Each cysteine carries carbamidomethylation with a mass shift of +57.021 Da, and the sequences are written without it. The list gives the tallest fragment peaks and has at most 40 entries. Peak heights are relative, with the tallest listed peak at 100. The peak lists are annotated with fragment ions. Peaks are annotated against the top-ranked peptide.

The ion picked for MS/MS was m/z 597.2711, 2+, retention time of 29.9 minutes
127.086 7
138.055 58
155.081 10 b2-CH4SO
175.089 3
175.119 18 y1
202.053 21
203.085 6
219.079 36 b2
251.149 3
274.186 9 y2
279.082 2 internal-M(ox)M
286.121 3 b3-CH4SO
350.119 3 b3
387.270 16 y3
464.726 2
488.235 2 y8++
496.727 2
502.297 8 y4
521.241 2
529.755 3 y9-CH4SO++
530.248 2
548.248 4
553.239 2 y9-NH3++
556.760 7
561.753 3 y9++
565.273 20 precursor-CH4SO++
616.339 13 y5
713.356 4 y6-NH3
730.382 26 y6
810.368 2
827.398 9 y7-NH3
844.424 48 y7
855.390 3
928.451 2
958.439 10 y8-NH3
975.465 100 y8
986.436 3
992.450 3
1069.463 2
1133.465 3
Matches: {"AM(ox)MNNNDLVR": "99%"}
Monoisotopic mass: 1192.5329 Da | Precursor error: -4.4 ppm | Bonds covered: 9 of 9 | Protein: Tropomodulin-1 (TMOD1, P28289)

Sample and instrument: Source species: Homo sapiens. Precursor fragmentation: HCD.